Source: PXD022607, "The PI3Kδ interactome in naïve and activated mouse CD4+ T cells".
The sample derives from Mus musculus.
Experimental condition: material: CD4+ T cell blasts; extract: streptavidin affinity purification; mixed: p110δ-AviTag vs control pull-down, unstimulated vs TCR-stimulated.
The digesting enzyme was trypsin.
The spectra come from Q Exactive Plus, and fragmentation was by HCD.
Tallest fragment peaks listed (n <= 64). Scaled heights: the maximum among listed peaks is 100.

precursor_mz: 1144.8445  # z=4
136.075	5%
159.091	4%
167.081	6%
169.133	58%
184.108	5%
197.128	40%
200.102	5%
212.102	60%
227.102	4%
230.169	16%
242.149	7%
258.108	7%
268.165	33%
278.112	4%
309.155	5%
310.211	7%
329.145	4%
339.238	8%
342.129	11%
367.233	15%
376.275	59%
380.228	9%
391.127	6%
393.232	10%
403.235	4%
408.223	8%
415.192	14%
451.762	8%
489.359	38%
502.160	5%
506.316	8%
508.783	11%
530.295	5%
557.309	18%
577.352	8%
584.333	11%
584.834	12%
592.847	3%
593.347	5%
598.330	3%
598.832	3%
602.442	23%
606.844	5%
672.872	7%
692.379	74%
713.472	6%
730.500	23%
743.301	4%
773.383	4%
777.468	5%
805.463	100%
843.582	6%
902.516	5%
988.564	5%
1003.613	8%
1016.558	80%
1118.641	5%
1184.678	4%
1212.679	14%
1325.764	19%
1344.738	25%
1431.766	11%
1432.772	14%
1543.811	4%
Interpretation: [TMT6plex]-YLADLPNPVIPVAVYNEMM[Oxidation]SLAQELQSPEDC[Carbamidomethyl]IQLLK[TMT6plex]
Match confidence: toss-up
Runners-up: [TMT6plex]-YLADLPNPVIPVAVYNEM[Oxidation]MSLAQELQSPEDC[Carbamidomethyl]IQLLK[TMT6plex] (toss-up)
Protein match: Phosphatidylinositol 3-kinase regulatory subunit alpha (Pik3r1, P26450)
Location: 189-224
Organism: Mus musculus
Observed mass: 4575.349 Da
Peak annotations (best match): 136.075 is immonium Y, 169.133 is PV-CO internal, 184.108 is PN-CO internal, 197.128 is PV internal, 200.102 is AQ internal, 212.102 is PN internal, 227.102 is PE internal, 230.169 is tag ion, 242.149 is LQ internal, 258.108 is QE internal, 268.165 is PVA internal, 278.112 is YN internal, 309.155 is PNP internal, 310.211 is PVI internal, 329.145 is AQE internal, 342.129 is PED internal, 367.233 is PVAV internal, 376.275 is y1, 393.232 is b1, 408.223 is PNPV internal, 489.359 is y2, 502.160 is PEDC[Carbamidomethyl] internal, 506.316 is b2, 530.295 is PVAVY internal, 577.352 is b3, 602.442 is y3, 672.872 is y9²⁺, 692.379 is b4, 713.472 is y4-NH3, 730.500 is y4, 743.301 is PEDC[Carbamidomethyl]IQ internal, 777.468 is a5, 805.463 is b5, 843.582 is y5, 902.516 is b6, 988.564 is a7, 1003.613 is y6, 1016.558 is b7, 1118.641 is y7, 1184.678 is a9, 1212.679 is b9, 1325.764 is b10, 1344.738 is y9, 1431.766 is y10, 1432.772 is y10 iso1